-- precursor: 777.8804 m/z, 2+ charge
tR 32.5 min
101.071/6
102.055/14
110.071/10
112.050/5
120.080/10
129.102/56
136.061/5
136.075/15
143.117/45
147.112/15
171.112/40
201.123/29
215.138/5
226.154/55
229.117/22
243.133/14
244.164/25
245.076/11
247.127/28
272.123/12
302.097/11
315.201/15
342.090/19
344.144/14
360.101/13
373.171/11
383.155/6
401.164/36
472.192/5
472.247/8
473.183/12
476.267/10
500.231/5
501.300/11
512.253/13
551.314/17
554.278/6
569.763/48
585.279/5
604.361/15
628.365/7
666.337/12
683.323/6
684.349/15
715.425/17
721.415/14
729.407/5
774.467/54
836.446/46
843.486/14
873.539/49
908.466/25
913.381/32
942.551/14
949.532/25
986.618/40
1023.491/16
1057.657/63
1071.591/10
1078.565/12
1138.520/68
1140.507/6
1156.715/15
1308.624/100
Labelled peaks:
* 247.127 = y2
* 171.112 = b2
* 721.415 = b7
* 836.446 = b8
* 949.532 = b9
* 1078.565 = b10
* 1308.624 = b12
* 229.117 = y2-H2O
* 344.144 = y3-H2O
* 143.117 = a2
* 342.090 = int(EDD-H2O)
* 360.101 = int(EDD)
* 473.183 = int(DLED)
* 551.314 = int(PKPEV)
* 554.278 = int(PEVDL)
* 666.337 = int(PKPEVD)
* 683.323 = int(PEVDLE)
* 102.055 = Imm-E
Top hit: VAPKPEVDLEDDID (good, 90%)
Modifications: none
Calculated mass: 1553.7461 Da
Precursor error: +0.1 ppm
Share of listed intensity explained: 33%
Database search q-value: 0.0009
Protein: ATP-dependent RNA helicase, DEAD box family (VC_A0061, Q9KNA4)
Protein positions: 439-452
Protein's organism: Vibrio cholerae
Observed mass: 1553.746 Da
Order taken from the database: V1-A2, P3-V7, I13-D14

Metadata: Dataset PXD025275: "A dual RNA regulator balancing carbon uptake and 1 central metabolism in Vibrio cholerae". Species of origin: Vibrio cholerae O1 biovar El Tor str. N16961. Sample conditions: material: cell lysate immunoprecipitate; genotype: wild type with empty vector control; treatment: anti-FLAG pull-down; medium: LB; time: mid-log phase. The peptides result from digestion with trypsin. Fragmentation by HCD; spectra measured on Q Exactive Plus.